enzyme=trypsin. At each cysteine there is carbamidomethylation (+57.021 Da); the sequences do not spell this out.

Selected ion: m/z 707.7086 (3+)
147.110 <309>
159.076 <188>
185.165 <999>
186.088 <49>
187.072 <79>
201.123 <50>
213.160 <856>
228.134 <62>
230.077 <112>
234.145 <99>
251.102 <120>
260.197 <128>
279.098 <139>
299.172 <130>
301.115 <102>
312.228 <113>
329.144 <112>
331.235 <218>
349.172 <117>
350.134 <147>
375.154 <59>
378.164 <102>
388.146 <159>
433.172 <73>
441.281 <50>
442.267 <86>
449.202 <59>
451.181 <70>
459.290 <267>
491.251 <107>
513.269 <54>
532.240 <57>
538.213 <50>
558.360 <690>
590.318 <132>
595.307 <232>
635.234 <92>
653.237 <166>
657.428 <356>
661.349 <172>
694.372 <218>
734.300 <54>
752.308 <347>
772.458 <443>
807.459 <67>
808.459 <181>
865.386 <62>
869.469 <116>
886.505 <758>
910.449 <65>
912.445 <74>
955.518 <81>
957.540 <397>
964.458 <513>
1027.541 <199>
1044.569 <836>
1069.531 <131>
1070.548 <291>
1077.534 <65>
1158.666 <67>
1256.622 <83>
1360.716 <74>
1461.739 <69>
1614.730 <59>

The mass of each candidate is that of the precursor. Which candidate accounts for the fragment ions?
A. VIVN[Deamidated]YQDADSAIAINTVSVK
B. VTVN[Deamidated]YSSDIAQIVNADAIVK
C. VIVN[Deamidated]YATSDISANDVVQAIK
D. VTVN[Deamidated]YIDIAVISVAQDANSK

C

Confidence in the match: 95%
Fragment ions: 185.165 a2, 213.160 b2, 1044.569 y10, 886.505 y8, 558.360 y5, 964.458 b9, 772.458 y7, 957.540 y9, 657.428 y6, 459.290 y4, 331.235 y3, 1027.541 y10-NH3, 159.076 internal-SA, 661.349 b6, 388.146 internal-SAND, 350.134 internal-N[Deamidated]YA, 279.098 internal-N[Deamidated]Y, 590.318 b5, 299.172 internal-VQA, 260.197 y2, 251.102 internal-N[Deamidated]Y-CO, 869.469 y8-NH3, 312.228 b3, 329.144 internal-NDV, 230.077 internal-ND, 491.251 internal-IVN[Deamidated]Y, 301.115 internal-AND, 378.164 internal-VN[Deamidated]Y, 442.267 y4-NH3, 451.181 internal-N[Deamidated]YAT, 1077.534 b10, 228.134 internal-VQ, 449.202 internal-VN[Deamidated]YA, 441.281 y4-H2O, 201.123 internal-IS, 186.088 internal-AN